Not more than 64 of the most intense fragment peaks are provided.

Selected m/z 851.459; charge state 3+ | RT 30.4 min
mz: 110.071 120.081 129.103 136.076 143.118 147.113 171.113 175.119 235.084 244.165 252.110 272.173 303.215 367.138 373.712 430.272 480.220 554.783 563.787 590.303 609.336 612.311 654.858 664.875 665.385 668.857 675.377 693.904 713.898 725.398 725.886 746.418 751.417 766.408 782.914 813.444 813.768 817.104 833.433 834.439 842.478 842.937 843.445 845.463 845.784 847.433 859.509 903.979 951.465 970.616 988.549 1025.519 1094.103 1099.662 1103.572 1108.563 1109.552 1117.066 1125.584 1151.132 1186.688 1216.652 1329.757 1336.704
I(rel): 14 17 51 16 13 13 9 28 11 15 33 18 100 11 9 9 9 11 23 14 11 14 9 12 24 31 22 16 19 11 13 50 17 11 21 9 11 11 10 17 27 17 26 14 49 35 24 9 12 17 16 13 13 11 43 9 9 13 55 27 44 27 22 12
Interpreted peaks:
175.119  y1
303.215  y2
675.377  y5
746.418  y6
373.712  y6^2
859.509  y7
988.549  y8
1103.572  y9
1216.652  y10
1329.757  y11
713.898  y12^2
1151.132  y19^2
813.444  y20^3
252.110  b2
367.138  b3
480.220  b4
1025.519  b8
563.787  b9^2
612.311  b10^2
1336.704  b11
668.857  b11^2
725.398  b12^2
782.914  b13^2
847.433  b14^2
903.979  b15^2
1125.584  b19^2
842.478  y7-17
235.084  b2-17
1108.563  b9-18
1109.552  b9-17
554.783  b9-18^2
1117.066  b19-17^2
845.463  precursor-18^3
845.784  precursor-17^3
110.071  H immonium
120.081  F immonium
Candidate sequences:
1. NHDIIRFETPILDEIAEKDKR	99%
Molecular formula: C112H182N32O36
Theoretical neutral mass: 2551.3395 Da
Matched intensity: 65%
Organism: Methanococcus maripaludis
Precursor neutral mass: 2551.355 Da
Stretches of unproven order: I5-E8, E17-D19

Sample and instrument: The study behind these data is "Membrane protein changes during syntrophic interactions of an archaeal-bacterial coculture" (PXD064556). The study covers Nitratidesulfovibrio vulgaris str. Hildenborough and Methanococcus maripaludis S2. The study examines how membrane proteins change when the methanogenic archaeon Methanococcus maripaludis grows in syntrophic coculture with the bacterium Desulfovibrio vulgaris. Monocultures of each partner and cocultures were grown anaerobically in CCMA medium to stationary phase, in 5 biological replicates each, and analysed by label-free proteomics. Sample details: treatment: monoculture; material: whole cells; medium: CCMA medium, anaerobic, 37 °C; time: stationary phase. Peptides were generated by digestion with trypsin. Recorded with HCD fragmentation (instrument: Orbitrap Exploris 480).